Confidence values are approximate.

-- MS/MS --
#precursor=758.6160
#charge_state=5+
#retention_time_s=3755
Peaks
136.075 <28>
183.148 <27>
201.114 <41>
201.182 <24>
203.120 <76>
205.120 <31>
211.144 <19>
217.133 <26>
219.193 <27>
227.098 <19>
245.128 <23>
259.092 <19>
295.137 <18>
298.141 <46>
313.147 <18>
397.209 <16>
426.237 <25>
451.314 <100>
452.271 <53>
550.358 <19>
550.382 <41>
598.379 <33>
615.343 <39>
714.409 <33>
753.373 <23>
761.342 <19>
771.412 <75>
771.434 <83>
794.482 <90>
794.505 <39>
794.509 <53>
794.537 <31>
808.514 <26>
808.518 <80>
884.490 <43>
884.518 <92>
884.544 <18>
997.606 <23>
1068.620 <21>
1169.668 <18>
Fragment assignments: 136.075 [imm(Y)], 298.141 [int PEA], 397.209 [int PEAV], 451.314 [y1+], 550.382 [y2+], 615.343 [b2+], 714.409 [b3+], 771.434 [b4+], 794.509 [y4+], 884.518 [b5+], 997.606 [b6+], 1068.620 [b7+], 1169.668 [b8+]
Shortlist:
1. [+304.2054]-FYVGLLATPDAGTGYVTPEAVLNEVLPFVK[+304.2054]	probable, 90%
Mods: an iTRAQ 8-plex tag on the N-terminus and an iTRAQ 8-plex tag on K30
Error: -12.3 ppm
Explained intensity: 39%
Backbone bonds with an ion: 10 of 29
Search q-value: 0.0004
Species: Arachis hypogaea
Order not fixed by the main ion series: F1-Y2, P9-L26, P27-F28

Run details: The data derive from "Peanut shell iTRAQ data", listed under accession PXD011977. The sample under study is from Arachis hypogaea. Digest: trypsin. Recorded on TripleTOF 5600.